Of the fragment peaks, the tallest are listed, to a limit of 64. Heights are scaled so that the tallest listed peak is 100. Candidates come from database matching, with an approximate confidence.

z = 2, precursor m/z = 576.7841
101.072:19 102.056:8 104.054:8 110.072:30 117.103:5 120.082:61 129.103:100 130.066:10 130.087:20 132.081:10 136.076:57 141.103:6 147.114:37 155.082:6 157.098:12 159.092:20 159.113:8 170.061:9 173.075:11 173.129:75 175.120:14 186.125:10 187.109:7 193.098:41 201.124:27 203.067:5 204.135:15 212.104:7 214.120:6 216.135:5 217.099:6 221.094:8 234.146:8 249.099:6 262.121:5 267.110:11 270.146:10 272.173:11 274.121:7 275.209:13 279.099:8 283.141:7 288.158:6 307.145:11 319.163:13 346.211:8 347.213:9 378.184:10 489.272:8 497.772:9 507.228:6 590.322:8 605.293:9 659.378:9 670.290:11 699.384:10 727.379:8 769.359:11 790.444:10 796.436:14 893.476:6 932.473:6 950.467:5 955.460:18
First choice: GYDSAGIAVDGK [99%]
PTMs: none; Theoretical neutral mass: 1151.5459 Da; Intensity explained: 35%; Bonds covered: 6 of 11; Organism: Candida albicans; Residues the ladder does not order: G1-Y2, D3-A5, G6-I7, A8-V9
Interpreted peaks: 129.103 y1-H2O, 136.076 Y immonium, 193.098 a2, 147.114 y1, 130.087 y1-NH3, 204.135 y2, 319.163 y3, 186.125 y2-H2O, 659.378 y7, 221.094 b2, 489.272 y5, 187.109 y2-NH3, 932.473 y10

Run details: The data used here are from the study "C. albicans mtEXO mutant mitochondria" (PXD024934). This one is from Candida albicans. Conditions of this sample: material: isolated mitochondria; extract: FASP trypsin digest. Enzymatic digestion was performed using trypsin. Fragment spectra were generated by HCD and measured on LTQ Orbitrap Elite.